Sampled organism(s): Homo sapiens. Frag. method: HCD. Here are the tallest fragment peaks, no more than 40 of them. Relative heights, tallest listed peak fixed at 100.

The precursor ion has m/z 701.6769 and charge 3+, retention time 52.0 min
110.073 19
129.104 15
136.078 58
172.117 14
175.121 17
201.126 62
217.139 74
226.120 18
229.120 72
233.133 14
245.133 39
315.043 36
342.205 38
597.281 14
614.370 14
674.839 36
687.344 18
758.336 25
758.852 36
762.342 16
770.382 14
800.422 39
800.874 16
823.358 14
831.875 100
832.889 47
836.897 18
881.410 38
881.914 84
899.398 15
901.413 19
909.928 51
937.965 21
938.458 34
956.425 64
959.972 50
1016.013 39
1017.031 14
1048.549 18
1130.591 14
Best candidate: DLLVFAHDHVGHGQSEGER
How sure: very likely, 90%
Calculated monoisotopic mass: 2101.9930 Da
Error: +7.6 ppm
Intensity explained: 37%
Protein: Monoglyceride lipase (MGLL, Q99685)
Residues: 69-87
Species: Homo sapiens
Observed mass: 2102.009 Da
Ions assigned: 831.875 -> y15++; 229.120 -> b2; 956.425 -> y9; 201.126 -> a2; 342.205 -> b3; 881.410 -> y16++; 758.336 -> y14++; 937.965 -> y17++; 110.073 -> Imm-H; 175.121 -> y1; 762.342 -> y7; 899.398 -> y8; 823.358 -> y15-NH3++